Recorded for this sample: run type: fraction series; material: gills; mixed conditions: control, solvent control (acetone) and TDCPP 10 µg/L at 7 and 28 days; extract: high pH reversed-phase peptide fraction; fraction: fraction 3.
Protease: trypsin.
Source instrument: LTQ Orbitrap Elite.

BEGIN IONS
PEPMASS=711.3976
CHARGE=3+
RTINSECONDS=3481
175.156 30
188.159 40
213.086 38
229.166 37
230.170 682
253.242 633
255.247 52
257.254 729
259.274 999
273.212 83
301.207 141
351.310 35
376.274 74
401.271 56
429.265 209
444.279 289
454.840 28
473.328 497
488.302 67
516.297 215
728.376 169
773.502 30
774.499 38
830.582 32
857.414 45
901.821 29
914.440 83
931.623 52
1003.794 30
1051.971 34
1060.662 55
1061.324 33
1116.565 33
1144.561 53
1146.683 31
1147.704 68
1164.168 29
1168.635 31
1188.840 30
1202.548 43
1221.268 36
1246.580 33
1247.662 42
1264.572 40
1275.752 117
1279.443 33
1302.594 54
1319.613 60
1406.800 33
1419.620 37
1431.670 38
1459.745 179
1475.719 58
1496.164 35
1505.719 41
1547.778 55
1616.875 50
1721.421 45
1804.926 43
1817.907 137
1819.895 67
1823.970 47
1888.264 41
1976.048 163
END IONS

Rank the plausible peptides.
#1 (+229.16)-AQSPDEGASETK(+229.16)PK(+229.16) (99%)

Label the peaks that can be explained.
230.170 is tag ion, 273.212 is a(1)+, 301.207 is b(1)+, 376.274 is y(1)+, 401.271 is a(2)+, 429.265 is b(2)+, 473.328 is y(2)+, 488.302 is a(3)+, 516.297 is b(3)+, 728.376 is b(5)+, 830.582 is y(3)+, 857.414 is b(6)+, 914.440 is b(7)+, 931.623 is y(4)+, 1060.662 is y(5)+, 1147.704 is y(6)+, 1275.752 is y(8)+, 1302.594 is b(11)+, 1616.875 is y(11)+

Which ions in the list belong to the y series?
y1, y2, y3, y4, y5, y6, y8 and y11.

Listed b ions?
b1, b2, b3, b5, b6, b7 and b11.

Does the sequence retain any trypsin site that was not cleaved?
Missed cleavages: none.